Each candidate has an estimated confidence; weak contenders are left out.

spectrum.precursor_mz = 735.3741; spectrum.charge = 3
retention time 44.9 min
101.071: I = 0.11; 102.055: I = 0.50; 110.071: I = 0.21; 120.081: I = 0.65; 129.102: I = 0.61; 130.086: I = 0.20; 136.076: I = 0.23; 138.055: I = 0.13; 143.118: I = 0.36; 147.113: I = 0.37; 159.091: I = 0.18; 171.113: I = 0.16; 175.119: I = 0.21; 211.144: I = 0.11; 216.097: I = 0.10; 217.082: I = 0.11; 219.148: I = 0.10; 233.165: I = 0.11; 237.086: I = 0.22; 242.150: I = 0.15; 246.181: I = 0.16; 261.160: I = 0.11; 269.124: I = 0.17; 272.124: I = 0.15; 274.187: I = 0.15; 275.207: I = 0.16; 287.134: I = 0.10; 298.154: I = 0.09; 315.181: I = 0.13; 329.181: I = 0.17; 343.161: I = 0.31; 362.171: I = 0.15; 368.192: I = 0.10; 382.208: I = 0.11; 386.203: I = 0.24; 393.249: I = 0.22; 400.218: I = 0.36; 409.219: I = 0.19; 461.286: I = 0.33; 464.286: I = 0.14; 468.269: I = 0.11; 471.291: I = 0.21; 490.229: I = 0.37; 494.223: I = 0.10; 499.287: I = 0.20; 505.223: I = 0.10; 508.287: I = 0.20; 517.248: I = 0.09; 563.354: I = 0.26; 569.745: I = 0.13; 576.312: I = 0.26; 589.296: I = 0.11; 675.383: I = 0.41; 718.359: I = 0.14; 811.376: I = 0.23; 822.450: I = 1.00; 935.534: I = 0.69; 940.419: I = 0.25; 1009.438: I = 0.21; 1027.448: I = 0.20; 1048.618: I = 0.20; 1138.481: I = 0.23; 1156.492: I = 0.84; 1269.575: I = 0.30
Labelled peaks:
* 147.113 = y1 +K
* 275.207 = y2 +K
* 461.286 = y3 +W
* 576.312 = y4 +D
* 675.383 = y5 +V
* 822.450 = y6 +F
* 935.534 = y7 +I
* 468.269 = y7^2+
* 1048.618 = y8 +I
* 171.113 = b2 +AV
* 409.219 = b4 +TH
* 508.287 = b5 +V
* 811.376 = b8 +GMD
* 940.419 = b9 +E
* 1027.448 = b10 +S
* 1156.492 = b11 +E
* 1269.575 = b12 +I
* 129.102 = y1-H2O
* 130.086 = y1-NH3
* 1009.438 = b10-H2O
* 505.223 = b10-H2O^2+
* 1138.481 = b11-H2O
* 569.745 = b11-H2O^2+
* 143.118 = a2
* 217.082 = int(ES)
* 233.165 = int(IF-CO)
* 261.160 = int(IF)
* 315.181 = int(WK)
* 362.171 = int(FVD)
* 102.055 = imm E
* 110.071 = imm H
* 120.081 = imm F
* 159.091 = imm W
Candidate: AVTHVGMDESEIIFVDWKK
Estimated confidence: high
Calculated monoisotopic mass: 2203.0983 Da; Precursor error: +1.0 ppm; Bond coverage: 14 of 18; Observed mass: 2203.100 Da

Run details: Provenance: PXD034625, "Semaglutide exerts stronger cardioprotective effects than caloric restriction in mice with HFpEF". The sample originates from Mus musculus. Peptides were produced with trypsin as the protease. Fragmentation = HCD.